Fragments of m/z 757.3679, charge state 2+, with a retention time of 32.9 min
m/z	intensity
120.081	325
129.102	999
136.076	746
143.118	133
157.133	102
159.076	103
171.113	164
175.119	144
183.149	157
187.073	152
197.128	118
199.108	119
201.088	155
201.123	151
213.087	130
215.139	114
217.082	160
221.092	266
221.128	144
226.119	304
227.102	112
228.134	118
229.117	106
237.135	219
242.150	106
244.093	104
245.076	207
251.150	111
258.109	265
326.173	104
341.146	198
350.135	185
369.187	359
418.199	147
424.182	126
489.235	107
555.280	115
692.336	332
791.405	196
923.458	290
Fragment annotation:
m/z 369.187: y3 +HVN
m/z 923.458: y8
m/z 221.092: b2 +YG
m/z 350.135: b3 +E
m/z 242.150: internal AGL
m/z 258.109: internal GEA
m/z 341.146: internal PQD
m/z 555.280: internal PQDTI
m/z 692.336: internal PQDTIH
m/z 136.076: imm(Y)
Likeliest peptide: YGEAGLPQDTIHVN
Reliability: tentative
Precursor neutral mass: 1512.721 Da

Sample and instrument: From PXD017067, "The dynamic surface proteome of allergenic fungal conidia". The sample: organism: Alternaria alternata; material: resting conidia. Protein cleavage by trypsin. The peptides were measured on Q Exactive.